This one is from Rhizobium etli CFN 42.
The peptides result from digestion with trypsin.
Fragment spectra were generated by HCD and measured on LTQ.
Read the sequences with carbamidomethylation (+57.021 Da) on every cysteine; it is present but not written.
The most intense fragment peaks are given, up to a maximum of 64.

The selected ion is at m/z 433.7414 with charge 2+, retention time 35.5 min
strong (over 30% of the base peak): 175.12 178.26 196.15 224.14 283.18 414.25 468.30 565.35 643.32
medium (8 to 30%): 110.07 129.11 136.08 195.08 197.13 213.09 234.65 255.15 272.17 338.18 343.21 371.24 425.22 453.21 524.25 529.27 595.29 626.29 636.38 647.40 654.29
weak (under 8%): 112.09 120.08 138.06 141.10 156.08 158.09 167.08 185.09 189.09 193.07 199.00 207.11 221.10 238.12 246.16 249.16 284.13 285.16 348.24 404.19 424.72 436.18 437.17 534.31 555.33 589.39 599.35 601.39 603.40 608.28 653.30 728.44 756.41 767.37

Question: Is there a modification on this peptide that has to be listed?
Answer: Modifications to report: none.

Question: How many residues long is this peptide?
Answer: The peptide is 8 residues long.

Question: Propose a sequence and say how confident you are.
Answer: ETAPPPVR
Posterior probability: 0.98

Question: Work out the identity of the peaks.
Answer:
175.12,y1
565.35,y5
468.30,y4
283.18,y5^2+
234.65,y4^2+
371.24,y3
636.38,y6
213.09,b2-H2O
158.09,y1-NH3
284.13,b3-H2O
112.09,immonium R-NH3